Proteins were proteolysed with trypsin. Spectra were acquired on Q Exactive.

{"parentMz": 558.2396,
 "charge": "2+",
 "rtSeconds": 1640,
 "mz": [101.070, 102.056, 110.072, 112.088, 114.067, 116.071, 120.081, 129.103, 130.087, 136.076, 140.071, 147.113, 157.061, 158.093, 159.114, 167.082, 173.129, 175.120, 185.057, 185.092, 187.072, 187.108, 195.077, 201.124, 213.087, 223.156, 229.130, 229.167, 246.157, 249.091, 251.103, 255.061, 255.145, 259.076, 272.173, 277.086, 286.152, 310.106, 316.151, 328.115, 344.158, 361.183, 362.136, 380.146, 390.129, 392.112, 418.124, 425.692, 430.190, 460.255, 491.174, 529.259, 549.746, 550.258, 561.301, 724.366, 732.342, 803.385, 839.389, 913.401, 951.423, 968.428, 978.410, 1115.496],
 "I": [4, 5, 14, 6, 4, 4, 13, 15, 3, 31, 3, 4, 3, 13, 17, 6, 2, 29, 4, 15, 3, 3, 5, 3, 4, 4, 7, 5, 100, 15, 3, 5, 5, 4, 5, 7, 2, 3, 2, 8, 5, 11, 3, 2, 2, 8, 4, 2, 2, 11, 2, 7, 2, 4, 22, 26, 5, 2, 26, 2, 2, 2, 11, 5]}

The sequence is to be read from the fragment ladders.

Converting the precursor at m/z 558.2396 (2+) to neutral mass gives 1114.465 Da.

y series, reading in from the C-terminus, initial value water plus a proton (19.018):
y1 175.120: +156.102 = R
y2 246.157: +71.037 = A
y3 361.183: +115.026 = D
y4 460.255: +99.072 = V
y5 561.301: +101.046 = T
y6 724.366: +163.065 = Y
y7 839.389: +115.023 = D
y8 968.428: +129.039 = E
MH+ exceeds the last y ion by 147.04, corresponding to M(+15.99)

b ladder from the N-terminus, baseline proton = 1.007:
b2 277.086: +276.079 = a gap that fits E + M(+15.99) (order open)
b3 392.112: +115.026 = D

Calculated mass 1114.460 Da; matched peptide M(ox)EDYTVDAR.

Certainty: firm, 99%
Labelled peaks: y2 = 246.157, imm. Y = 136.076, y1 = 175.120, y7 = 839.389, y6 = 724.366, y5 = 561.301, a2 = 249.091, y1-NH3 = 158.093, y4 = 460.255, y3 = 361.183, b3-CH4SO = 328.115, b3 = 392.112, b2 = 277.086, y2-NH3 = 229.130, imm. R-NH3 = 112.088, imm. E = 102.056, y3-NH3 = 344.158, b2-H2O = 259.076, b2-CH4SO = 213.087, int. DYT-H2O = 362.136, int. TV = 201.124, int. DA = 187.072, y8 = 968.428, int. TV-CO = 173.129, int. DYT = 380.146, int. TVD = 316.151